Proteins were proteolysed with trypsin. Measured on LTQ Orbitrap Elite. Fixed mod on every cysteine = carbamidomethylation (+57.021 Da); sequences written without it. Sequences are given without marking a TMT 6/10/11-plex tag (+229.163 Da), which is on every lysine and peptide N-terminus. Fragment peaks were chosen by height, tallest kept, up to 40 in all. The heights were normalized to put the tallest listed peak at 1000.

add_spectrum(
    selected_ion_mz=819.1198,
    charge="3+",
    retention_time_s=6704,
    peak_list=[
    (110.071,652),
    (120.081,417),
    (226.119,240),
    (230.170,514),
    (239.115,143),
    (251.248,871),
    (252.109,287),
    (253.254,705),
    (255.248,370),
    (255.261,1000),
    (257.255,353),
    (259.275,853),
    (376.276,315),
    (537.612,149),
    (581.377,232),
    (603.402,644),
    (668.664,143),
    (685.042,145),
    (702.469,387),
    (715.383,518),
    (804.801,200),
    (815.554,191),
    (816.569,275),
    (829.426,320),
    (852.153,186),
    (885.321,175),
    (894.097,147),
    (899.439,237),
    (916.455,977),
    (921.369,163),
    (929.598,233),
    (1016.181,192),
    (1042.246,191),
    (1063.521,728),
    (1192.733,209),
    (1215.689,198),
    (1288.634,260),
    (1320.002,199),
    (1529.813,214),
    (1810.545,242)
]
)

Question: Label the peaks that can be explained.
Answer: y1 (376.276), y4 (603.402), y5 (702.469), y6 (815.554), y7 (929.598), b4 (715.383), b5 (829.426), b6 (916.455), b7 (1063.521), b9 (1288.634), int. PQ (226.119), int. TH (239.115), int. HN (252.109), H immonium (110.071), F immonium (120.081), tag ion (230.170)

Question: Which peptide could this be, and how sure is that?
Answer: QLEDNSFPQTHNIVGAVK
Est. probability: 99%
Competing matches: none in contention

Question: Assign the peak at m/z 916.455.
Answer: That's b6 at m/z 916.455, in other words the first 6 residues (QLEDNS), charge 1+.

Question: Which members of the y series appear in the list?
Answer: y1, y4, y5, y6 and y7.

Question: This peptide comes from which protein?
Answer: Pyruvate dehydrogenase E1 component subunit beta (MGAL_10B004524, A0A8B6FHZ6), residues 339 to 356.